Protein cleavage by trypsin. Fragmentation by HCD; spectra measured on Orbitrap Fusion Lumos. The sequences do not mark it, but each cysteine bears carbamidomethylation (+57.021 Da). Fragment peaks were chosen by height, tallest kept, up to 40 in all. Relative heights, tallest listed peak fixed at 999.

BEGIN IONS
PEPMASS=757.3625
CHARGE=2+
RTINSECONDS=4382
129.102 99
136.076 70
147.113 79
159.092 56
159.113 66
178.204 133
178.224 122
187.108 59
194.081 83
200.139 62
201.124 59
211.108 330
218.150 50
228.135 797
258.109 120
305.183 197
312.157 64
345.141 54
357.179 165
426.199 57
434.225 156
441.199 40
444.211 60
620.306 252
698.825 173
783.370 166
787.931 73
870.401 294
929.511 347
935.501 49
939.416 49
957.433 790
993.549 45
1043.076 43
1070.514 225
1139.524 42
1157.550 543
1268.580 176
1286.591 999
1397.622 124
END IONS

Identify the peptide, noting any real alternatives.
#1 VQESLSSYWESAK: 99%

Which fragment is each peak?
{"y11": 1286.59, "b2": 228.14, "y8": 957.43, "y10": 1157.55, "b2-NH3": 211.11, "y7": 870.40, "y5": 620.31, "y9": 1070.51, "y3": 305.18, "y11-H2O": 1268.58, "y12-H2O²⁺": 698.83, "y6": 783.37, "b3": 357.18, "y4": 434.23, "y12-NH3": 1397.62, "internal-QE": 258.11, "y1-H2O": 129.10, "y1": 147.11, "immonium Y": 136.08, "a2": 200.14, "b4": 444.21, "y2-NH3": 201.12, "b4-H2O": 426.20, "immonium W": 159.09, "internal-QES": 345.14, "y2": 218.15, "y8-H2O": 939.42}

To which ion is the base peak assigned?
Identity of m/z 1286.591: y11 - the last 11 residues (ESLSSYWESAK), charge 1+.

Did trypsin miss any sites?
Zero.

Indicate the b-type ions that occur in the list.
b2, b3 and b4.